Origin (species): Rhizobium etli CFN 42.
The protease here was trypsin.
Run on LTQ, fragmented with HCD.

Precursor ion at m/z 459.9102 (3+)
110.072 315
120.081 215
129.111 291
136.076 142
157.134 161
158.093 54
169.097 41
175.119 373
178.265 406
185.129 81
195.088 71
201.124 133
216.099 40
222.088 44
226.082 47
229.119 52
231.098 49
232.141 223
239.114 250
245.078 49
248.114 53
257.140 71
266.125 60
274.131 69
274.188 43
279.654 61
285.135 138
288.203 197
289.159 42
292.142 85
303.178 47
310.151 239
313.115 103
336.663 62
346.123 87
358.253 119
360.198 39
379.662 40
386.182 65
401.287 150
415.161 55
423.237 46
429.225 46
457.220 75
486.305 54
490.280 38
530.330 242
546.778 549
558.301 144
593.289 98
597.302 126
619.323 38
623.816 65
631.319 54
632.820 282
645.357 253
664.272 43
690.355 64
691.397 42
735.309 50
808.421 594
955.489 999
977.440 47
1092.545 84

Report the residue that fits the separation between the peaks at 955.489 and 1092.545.
The gap is 137.056, which matches histidine (H), residue mass 137.059.

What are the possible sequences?
IATHFYDELIR - 99%

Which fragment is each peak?
110.072 immonium H
120.081 immonium F
136.076 immonium Y
157.134 a2
158.093 y1-NH3
175.119 y1
185.129 b2
239.114 int TH
245.078 int DE
257.140 int HF-CO
285.135 int HF
288.203 y2
292.142 int ATH-H2O
310.151 int ATH
386.182 int THF
401.287 y3
423.237 b4
457.220 int ATHF
530.330 y4
546.778 y8^2+
597.302 y9^2+
623.816 y10-H2O^2+
632.820 y10^2+
645.357 y5
808.421 y6
955.489 y7
977.440 b8
1092.545 y8

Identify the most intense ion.
m/z 955.489 corresponds to y7, i.e. the last 7 residues (FYDELIR), charge 1+.